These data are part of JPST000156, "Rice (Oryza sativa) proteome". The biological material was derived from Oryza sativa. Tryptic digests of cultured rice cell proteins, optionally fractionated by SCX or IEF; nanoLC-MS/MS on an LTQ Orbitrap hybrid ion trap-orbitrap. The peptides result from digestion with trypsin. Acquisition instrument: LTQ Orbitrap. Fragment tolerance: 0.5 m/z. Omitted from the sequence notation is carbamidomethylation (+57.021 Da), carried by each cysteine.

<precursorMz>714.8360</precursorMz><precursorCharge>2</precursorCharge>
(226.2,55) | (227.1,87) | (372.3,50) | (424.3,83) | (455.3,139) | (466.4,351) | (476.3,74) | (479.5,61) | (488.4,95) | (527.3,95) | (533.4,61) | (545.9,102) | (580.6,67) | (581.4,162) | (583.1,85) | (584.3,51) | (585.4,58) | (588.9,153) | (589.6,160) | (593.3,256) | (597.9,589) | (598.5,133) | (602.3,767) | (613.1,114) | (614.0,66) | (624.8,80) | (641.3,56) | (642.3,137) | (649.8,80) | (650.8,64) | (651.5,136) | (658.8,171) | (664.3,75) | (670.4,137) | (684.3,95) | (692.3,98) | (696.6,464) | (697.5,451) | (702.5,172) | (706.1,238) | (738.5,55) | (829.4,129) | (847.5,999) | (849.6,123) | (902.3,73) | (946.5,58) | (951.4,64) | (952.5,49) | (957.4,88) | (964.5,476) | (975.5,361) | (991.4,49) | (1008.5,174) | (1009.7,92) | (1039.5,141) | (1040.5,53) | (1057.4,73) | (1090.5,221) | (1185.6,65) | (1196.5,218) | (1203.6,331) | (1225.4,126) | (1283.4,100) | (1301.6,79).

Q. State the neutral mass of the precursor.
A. The calculation (m/z − 1.00728) × 2 returns 1427.657 Da.

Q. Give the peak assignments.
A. 527.3 = y5, 951.4 = y9, 476.3 = y9^2+, 1008.5 = y10 +G, 597.9 = y11^2+ +W, 902.3 = b8, 1039.5 = b9 +H, 1225.4 = b11 +SV, 372.3 = y4-H2O, 991.4 = y10-NH3, 588.9 = y11-H2O^2+, 706.1 = prec-H2O^2+, 952.5 = y9 iso1, 1040.5 = b9 iso1

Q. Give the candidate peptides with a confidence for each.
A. YAWGGETHHSVGK
How sure: secure